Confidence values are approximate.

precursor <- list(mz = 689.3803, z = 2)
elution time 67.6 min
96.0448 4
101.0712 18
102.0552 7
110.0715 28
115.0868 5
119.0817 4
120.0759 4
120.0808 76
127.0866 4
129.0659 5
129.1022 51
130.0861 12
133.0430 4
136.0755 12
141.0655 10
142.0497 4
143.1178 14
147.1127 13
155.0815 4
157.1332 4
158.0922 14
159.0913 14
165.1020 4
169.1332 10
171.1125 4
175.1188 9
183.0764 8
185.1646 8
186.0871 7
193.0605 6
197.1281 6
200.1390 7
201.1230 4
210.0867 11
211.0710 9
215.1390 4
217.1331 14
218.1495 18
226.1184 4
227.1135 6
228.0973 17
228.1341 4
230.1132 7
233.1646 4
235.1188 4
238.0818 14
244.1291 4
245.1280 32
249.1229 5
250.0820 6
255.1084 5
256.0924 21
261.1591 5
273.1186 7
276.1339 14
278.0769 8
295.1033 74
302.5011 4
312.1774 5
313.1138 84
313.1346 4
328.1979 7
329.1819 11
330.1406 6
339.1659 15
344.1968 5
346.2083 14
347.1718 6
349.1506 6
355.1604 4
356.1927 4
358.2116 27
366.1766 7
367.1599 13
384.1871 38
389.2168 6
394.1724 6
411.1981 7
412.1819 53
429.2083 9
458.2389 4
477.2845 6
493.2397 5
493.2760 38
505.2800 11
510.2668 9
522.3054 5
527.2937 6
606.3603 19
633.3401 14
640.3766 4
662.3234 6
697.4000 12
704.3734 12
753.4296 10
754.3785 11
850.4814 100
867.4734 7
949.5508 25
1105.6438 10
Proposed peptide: [Carbamidomethyl]-QSGVVPFIFQAK
Match confidence: 60%
Other contenders: none close
What each peak is: y(1) +K (147.1127) | y(2) +A (218.1495) | y(3) +Q (346.2083) | y(4) +F (493.2760) | y(5) +I (606.3603) | y(6) +F (753.4296) | y(7) +P (850.4814) | y(8) +V (949.5508) | y(10) +GV (1105.6438) | b(1) +[Carbamidomethyl]-Q (186.0871) | b(2) +S (273.1186) | b(3) +G (330.1406) | b(4) +V (429.2083) | y(1)-H2O (129.1022) | y(1)-NH3 (130.0861) | y(2)-H2O (200.1390) | y(2)-NH3 (201.1230) | y(3)-H2O (328.1979) | y(3)-NH3 (329.1819) | b(2)-H2O (255.1084) | b(2)-NH3 (256.0924) | b(3)-NH3 (313.1138) | b(4)-H2O (411.1981) | b(4)-NH3 (412.1819) | b(5)-H2O (510.2668) | b(8)-H2O (867.4734) | a(1) (158.0922) | int. VP-CO (169.1332) | int. VP (197.1281) | int. PF-CO (217.1331) | int. SGV-H2O (226.1184) | int. FI-CO (233.1646) | int. SGV (244.1291) | int. PF (245.1280) | int. FI (261.1591) | int. FQ (276.1339) | int. VPF (344.1968) | int. FQA (347.1718) | int. PFI (358.2116) | int. IFQ (389.2168) | int. PFIF (505.2800) | int. PFIFQ (633.3401) | int. PFIFQA (704.3734) | Q immonium (101.0712) | F immonium (120.0808)

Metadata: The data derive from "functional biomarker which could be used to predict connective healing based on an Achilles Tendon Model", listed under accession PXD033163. The sample comes from Homo sapiens. The sample: material: Achilles tendon biopsy; clinical group: acute Achilles tendon rupture; method: C18 nanoLC, Q Exactive HF, data-dependent HCD. Protease used: trypsin. Dissociation method: HCD.